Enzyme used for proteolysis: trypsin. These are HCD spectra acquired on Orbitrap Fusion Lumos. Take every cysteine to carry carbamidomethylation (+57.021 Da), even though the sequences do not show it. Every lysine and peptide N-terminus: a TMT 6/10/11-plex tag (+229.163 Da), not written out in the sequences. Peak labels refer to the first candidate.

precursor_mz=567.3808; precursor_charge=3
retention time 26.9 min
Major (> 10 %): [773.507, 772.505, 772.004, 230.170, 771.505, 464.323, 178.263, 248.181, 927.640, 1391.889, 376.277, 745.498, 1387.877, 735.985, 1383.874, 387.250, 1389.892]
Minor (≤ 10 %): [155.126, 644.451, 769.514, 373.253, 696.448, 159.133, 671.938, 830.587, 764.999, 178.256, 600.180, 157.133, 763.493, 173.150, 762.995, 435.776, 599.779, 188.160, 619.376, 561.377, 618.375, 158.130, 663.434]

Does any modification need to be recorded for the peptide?
No modification to report.

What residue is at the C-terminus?
That is lysine (K).

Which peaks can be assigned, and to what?
y_1 at 376.277, y_3 at 830.587, y_4 at 927.640, y_4(2+) at 464.323, b_2 at 644.451, b_3(2+) at 387.250, b_4(2+) at 435.776, a_3 at 745.498, parent-H2O(3+) at 561.377, tag ion at 230.170

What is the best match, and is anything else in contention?
GKEPPKK - confident

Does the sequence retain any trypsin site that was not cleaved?
The number of missed sites is 2: after K2 and K6.

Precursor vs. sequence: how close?
The calculated m/z is 567.3795, so the error is +2.2 ppm.

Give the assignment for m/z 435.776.
What appears at m/z 435.776 is b_4(2+), namely the first 4 residues (GKEP), charge 2+.